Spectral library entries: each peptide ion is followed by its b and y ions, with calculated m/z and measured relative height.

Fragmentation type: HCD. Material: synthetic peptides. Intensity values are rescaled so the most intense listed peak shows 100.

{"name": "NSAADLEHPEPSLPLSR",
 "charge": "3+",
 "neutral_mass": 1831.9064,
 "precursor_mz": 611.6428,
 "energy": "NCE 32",
 "m_z": [175.1190, 202.0822, 236.6475, 262.1510, 273.1194, 344.1565, 375.2350, 385.2320, 468.2145, 472.2878, 498.2797, 566.8091, 585.3719, 631.3304, 672.4039, 687.8724, 745.3859, 769.4567, 780.9045, 816.4230, 859.9390, 898.4993, 995.5520, 1132.6110, 1261.6536],
 "i": [7, 36, 8, 1, 17, 2, 1, 8, 1, 27, 6, 28, 3, 5, 3, 15, 33, 50, 65, 47, 12, 7, 100, 7, 2],
 "assignment": ["y1", "b2", "y4++", "y2", "b3", "b4", "y3", "y7++", "b9++", "y4", "y9++", "y10++", "y5", "y11++", "y6", "y12++", "y13++", "y7", "y14++", "y15++", "y16++", "y8", "y9", "y10", "y11"]}

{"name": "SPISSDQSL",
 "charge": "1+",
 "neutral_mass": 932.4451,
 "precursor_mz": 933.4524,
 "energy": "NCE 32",
 "m_z": [132.1019, 185.0921, 298.1761, 385.2082, 587.2672, 715.3257],
 "i": [12, 73, 100, 85, 58, 37],
 "assignment": ["y1", "b2", "b3", "b4", "b6", "b7"]}

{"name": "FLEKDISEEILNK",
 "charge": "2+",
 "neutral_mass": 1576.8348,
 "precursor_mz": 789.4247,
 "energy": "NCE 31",
 "m_z": [147.1128, 261.1598, 374.2398, 390.2024, 481.7451, 487.3239, 518.2973, 546.2664, 594.8271, 616.3665, 633.3243, 659.3505, 745.4091, 746.4083, 832.4411, 833.4404, 962.4829, 1060.5521, 1091.5255, 1188.6471, 1204.6096, 1317.6897],
 "i": [25, 100, 36, 12, 3, 12, 3, 4, 10, 6, 17, 8, 6, 22, 28, 32, 3, 23, 13, 12, 9, 10],
 "assignment": ["y1", "b2", "y3", "b3", "b8++", "y4", "b4", "b9++", "y10++", "y5", "b5", "b11++", "y6", "b6", "y7", "b7", "b8", "y9", "b9", "y10", "b10", "y11"]}

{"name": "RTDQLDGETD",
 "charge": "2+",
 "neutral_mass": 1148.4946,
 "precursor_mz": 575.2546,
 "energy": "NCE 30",
 "m_z": [134.0448, 235.0925, 373.1830, 393.6907, 501.2416, 508.7358, 614.3256, 729.3526, 786.3741, 915.4166],
 "i": [16, 79, 10, 4, 19, 11, 24, 44, 25, 100],
 "assignment": ["y1", "y2", "b3", "b7++", "b4", "b9++", "b5", "b6", "b7", "b8"]}

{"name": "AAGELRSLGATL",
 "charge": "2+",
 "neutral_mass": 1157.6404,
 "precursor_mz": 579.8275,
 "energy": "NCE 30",
 "m_z": [132.1019, 143.0815, 200.1030, 233.1496, 329.1456, 428.2378, 463.7563, 514.2802, 598.3307, 717.4254, 830.5094, 855.4683, 926.5054, 1016.5735, 1027.5531],
 "i": [32, 37, 14, 89, 12, 12, 9, 15, 12, 14, 20, 37, 100, 43, 37],
 "assignment": ["y1", "b2", "b3", "y2", "b4", "b9++", "b10++", "b11++", "b6", "y7", "y8", "b9", "b10", "y10", "b11"]}

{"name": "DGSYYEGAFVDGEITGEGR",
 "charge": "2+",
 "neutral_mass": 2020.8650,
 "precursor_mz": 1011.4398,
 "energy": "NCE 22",
 "m_z": [232.1404, 260.0877, 418.2045, 423.1510, 519.2521, 586.2144, 632.3362, 715.2570, 772.2784, 800.3679, 818.4003, 843.3156, 881.8996, 933.4272, 990.3840, 1032.4956, 1089.4524, 1179.5641, 1204.4794, 1250.6012, 1307.6227, 1390.5433, 1436.6652, 1503.6274, 1599.7285, 1790.7391],
 "i": [21, 10, 23, 12, 39, 21, 17, 29, 5, 32, 38, 35, 14, 90, 35, 72, 26, 100, 9, 16, 99, 5, 72, 14, 29, 3],
 "assignment": ["y2", "b3", "y4", "b4", "y5", "b5", "y6", "b6", "b7", "y15++", "y8", "b8", "y16++", "y9", "b9", "y10", "b10", "y11", "b11", "y12", "y13", "b13", "y14", "b14", "y15", "b17"]}